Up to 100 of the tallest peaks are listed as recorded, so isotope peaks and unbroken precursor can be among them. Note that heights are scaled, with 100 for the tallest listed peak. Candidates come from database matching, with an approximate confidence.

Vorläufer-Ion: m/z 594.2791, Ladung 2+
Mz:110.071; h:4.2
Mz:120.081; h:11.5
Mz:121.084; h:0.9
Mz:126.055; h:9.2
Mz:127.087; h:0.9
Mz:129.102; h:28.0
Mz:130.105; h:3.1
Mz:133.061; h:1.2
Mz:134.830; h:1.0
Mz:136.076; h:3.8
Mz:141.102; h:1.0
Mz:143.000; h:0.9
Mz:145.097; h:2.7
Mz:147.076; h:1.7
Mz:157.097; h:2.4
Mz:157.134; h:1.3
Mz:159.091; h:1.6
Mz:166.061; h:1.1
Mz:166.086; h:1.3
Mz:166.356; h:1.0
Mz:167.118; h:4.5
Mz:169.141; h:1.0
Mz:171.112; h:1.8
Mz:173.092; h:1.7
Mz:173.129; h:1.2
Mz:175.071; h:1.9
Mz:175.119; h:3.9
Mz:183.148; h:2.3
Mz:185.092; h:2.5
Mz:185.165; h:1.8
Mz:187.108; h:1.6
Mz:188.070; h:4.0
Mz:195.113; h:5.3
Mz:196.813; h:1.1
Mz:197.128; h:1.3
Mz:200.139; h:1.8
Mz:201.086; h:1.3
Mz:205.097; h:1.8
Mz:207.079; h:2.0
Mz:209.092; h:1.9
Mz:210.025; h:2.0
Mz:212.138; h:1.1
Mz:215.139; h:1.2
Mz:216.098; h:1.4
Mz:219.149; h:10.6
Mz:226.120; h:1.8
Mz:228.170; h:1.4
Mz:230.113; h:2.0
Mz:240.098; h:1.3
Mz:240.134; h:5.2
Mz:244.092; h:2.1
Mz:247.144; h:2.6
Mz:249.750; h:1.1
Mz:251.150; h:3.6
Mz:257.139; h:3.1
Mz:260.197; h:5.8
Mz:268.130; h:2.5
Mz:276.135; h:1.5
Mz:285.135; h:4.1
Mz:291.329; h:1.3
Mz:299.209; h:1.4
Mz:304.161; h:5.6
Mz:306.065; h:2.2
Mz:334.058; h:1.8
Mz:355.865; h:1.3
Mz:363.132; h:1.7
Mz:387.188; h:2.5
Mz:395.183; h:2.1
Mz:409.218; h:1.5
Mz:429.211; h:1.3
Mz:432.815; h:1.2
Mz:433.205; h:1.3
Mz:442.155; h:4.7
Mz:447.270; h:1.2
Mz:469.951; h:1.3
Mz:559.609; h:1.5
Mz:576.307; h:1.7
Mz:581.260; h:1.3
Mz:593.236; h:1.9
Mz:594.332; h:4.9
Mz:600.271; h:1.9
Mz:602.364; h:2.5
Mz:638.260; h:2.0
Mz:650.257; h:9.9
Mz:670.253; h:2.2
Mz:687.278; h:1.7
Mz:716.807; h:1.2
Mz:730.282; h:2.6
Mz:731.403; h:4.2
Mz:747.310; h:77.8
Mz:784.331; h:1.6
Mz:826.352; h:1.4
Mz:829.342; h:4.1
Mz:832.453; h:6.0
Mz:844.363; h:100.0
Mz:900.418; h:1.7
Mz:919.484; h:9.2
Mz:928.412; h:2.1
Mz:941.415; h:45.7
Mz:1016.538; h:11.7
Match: FVPPPGC[Carbamidomethyl]EER (0.99)
Mods: carbamidomethylation on C7
Elemental formula: C52H78N14O16S
Monoisotopic mass: 1186.5441 Da
Precursor error: -0.4 ppm
Explained intensity: 57%
Cleavages seen: 7 of 9
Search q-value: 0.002
Source protein: Nucleolar GTP-binding protein 2 (ngp-1, Q9XXN4)
Observed mass: 1186.544 Da
Termini: one end was not made by the enzyme
Ion assignments: {"175.119": "y1+", "304.161": "y2+", "433.205": "y3+", "650.257": "y5+", "747.310": "y6+", "844.363": "y7+", "941.415": "y8+", "247.144": "b2+", "730.282": "y6-NH3+", "826.352": "y7-H2O+", "219.149": "a2+", "167.118": "PP-CO internal", "195.113": "PP internal", "197.128": "VP internal", "638.260": "PPPGC[Carbamidomethyl]E internal", "670.253": "PPGC[Carbamidomethyl]EE internal", "120.081": "immonium F", "121.084": "immonium F M+1"}

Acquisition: Sample species: Caenorhabditis elegans. Recorded for this sample: strain: syp-4::ha(ie29); gfp::cosa-1(meIs8); genotype: HA-tagged SYP-4, GFP-tagged COSA-1; material: meiotic nuclei from germline; time: young adult (48 hours after L1); medium: peptone-enriched nematode growth medium with E. coli OP50; treatment: bait: anti-HA antibody (SYP-4::HA); extract: anti-HA immunoprecipitation, in-gel digestion. Digestion enzyme: chymotrypsin.